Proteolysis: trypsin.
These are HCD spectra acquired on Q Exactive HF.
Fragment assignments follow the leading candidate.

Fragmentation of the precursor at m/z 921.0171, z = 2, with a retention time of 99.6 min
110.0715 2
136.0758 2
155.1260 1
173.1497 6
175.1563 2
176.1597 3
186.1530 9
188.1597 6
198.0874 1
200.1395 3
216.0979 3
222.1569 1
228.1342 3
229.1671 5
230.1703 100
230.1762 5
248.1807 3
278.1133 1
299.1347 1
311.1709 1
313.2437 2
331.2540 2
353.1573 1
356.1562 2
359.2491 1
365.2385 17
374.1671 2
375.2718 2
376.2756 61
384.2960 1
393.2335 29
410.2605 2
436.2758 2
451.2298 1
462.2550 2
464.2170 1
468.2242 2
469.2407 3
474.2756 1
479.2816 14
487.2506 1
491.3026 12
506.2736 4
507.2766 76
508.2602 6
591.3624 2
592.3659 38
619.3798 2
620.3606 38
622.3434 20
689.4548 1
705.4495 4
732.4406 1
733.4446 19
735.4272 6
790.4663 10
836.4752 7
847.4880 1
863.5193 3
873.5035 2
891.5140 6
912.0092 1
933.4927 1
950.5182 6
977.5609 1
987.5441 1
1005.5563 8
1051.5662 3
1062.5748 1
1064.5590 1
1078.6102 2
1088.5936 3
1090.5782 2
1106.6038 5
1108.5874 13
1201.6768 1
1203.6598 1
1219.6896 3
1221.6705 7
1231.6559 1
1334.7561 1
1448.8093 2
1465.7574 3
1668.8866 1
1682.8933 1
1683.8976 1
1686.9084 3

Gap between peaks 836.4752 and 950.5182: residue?
Observed difference: 114.0430. Matching residue: asparagine (N). Residue mass: 114.0429.

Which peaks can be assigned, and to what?
y_1 +K[TMT6plex]	376.2756
y_2 +D	491.3026
y_3 +M	622.3434
y_4 +I	735.4272
y_5 +T	836.4752
y_6 +N	950.5182
y_7 +T	1051.5662
y_8 +G	1108.5874
y_9 +L	1221.6705
y_10 +I	1334.7561
y_11 +N	1448.8093
b_1 +[TMT6plex]-Y	393.2335
b_2 +N	507.2766
b_3 +I	620.3606
b_4 +L	733.4446
b_5 +G	790.4663
b_6 +T	891.5140
b_7 +N	1005.5563
b_8 +T	1106.6038
b_9 +I	1219.6896
b_11 +MD	1465.7574
y_1-NH3	359.2491
y_2-NH3	474.2756
y_6-NH3	933.4927
y_8-H2O	1090.5782
y_9-H2O	1203.6598
b_6-H2O	873.5035
b_7-H2O	987.5441
b_8-H2O	1088.5936
b_9-H2O	1201.6768
a_1	365.2385
a_2	479.2816
a_3	592.3659
a_4	705.4495
a_6	863.5193
a_7	977.5609
a_8	1078.6102
precursor-H2O(2+)	912.0092
TN-H2O internal	198.0874
NI-CO internal	200.1395
TN internal	216.0979
NI internal	228.1342
GTNT internal	374.1671
imm(Y)	136.0758
intact tag	230.1703

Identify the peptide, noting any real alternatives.
[TMT6plex]-YNILGTNTIMDK[TMT6plex] (prob. 99%)

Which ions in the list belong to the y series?
y1, y2, y3, y4, y5, y6, y7, y8, y9, y10 and y11.

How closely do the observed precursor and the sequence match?
The computed m/z is 921.0158; the error is therefore +1.4 ppm.

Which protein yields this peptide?
Heterogeneous nuclear ribonucleoprotein U (HNRNPU, Q00839), residues 525 to 536.